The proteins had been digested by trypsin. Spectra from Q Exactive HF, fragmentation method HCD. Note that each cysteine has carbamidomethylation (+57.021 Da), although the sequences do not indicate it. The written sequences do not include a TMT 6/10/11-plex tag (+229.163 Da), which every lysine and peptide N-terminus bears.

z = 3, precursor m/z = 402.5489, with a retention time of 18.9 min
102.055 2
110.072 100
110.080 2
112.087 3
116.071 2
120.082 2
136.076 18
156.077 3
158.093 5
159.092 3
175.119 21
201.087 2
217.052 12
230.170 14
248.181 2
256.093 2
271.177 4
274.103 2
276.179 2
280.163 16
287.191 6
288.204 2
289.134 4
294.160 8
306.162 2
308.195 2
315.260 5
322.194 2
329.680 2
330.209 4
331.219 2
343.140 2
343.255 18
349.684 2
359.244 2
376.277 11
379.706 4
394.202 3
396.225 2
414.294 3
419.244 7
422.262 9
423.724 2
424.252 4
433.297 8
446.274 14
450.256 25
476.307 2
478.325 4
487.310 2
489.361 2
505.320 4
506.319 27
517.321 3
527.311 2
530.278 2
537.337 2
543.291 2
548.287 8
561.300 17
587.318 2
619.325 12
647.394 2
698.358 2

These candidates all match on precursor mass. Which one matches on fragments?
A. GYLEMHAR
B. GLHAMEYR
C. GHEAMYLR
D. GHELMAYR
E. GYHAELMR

E. In terms of matched b and y ions, the counts are 3 for A, 3 for B, 4 for C, 3 for D and 11 for E.

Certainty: 0.99
Marked peaks:
* 102.055 = immonium E
* 110.072 = immonium H
* 112.087 = immonium R-17
* 136.076 = immonium Y
* 158.093 = y1-17
* 175.119 = y1
* 201.087 = internal AE
* 230.170 = cleaved tag
* 287.191 = b1
* 289.134 = y2-17
* 294.160 = b3^2+
* 306.162 = y2
* 329.680 = b4^2+
* 394.202 = b5^2+
* 419.244 = y3
* 422.262 = a2
* 450.256 = b2
* 530.278 = y4-18
* 548.287 = y4
* 587.318 = b3
* 619.325 = y5